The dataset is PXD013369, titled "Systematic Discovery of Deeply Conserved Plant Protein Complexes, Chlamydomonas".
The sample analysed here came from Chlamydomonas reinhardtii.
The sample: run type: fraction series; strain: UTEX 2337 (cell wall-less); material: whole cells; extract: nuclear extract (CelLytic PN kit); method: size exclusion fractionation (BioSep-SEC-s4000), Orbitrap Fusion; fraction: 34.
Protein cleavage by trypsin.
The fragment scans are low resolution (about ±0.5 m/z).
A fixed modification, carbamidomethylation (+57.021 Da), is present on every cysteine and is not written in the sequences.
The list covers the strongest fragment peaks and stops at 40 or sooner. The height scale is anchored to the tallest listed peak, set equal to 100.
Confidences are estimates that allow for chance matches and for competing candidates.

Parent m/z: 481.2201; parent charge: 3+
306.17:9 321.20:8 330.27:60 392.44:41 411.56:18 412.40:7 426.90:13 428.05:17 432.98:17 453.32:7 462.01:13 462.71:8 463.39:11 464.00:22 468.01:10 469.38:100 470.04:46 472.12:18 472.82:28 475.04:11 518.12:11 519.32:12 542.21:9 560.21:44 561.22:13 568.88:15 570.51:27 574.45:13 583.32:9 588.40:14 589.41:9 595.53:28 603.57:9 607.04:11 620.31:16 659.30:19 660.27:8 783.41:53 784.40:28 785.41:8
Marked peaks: 306.17: y2 +MR, 519.32: y4 +NV, 620.31: y5 +T, 783.41: y6 +Y, 392.44: y6^2, 560.21: b5, 659.30: b6 +V, 330.27: b6^2, 568.88: b10^2, 542.21: b5-H2O, 321.20: b6-H2O^2, 453.32: b8-H2O^2, 561.22: b5 iso1, 660.27: b6 iso1, 784.40: y6 iso1
Proposed peptide: ECGNVVYTNVMR
ID confidence: 0.90
Calculated mass: 1440.6490 Da
Precursor error: -7.3 ppm
Measured neutral mass: 1440.638 Da
Stretches of unproven order: E1-V5, N9-V10, M11-R12